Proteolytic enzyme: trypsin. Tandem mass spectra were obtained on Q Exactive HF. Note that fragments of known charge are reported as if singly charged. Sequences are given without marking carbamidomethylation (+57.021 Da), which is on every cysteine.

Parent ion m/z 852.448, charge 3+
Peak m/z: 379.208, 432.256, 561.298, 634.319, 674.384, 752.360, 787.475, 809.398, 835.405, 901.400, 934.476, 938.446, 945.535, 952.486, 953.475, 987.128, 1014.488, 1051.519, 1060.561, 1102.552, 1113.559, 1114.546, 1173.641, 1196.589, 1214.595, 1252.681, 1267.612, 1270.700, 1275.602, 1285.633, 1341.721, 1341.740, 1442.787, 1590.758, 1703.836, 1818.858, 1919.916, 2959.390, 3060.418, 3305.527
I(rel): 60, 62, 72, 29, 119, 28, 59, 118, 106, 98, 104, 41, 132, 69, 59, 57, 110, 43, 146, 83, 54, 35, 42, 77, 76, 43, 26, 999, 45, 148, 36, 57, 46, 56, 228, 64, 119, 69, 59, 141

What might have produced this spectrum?
NKETGQNELVTAPLDGTILEGVTR
Probability correct: 99%
Could also be: none

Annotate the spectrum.
y(4) at 432.256 | y(5) at 561.298 | y(6) at 674.384 | y(7) at 787.475 | y(9) at 945.535 | y(10) at 1060.561 | y(11) at 1173.641 | y(12) at 1270.700 | y(13) at 1341.740 | y(14) at 1442.787 | b(8) at 901.400 | b(9) at 1014.488 | b(10) at 1113.559 | b(11) at 1214.595 | b(12) at 1285.633 | y(12)-H2O at 1252.681 | b(11)-H2O at 1196.589 | b(12)-H2O at 1267.612 | b(12)-H2O²⁺ at 634.319

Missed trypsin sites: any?
Missed sites: 1, after K2.

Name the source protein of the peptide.
Branched-chain-amino-acid aminotransferase (BJF96_g2961, A0A2J8DJJ2), residues 292 to 315.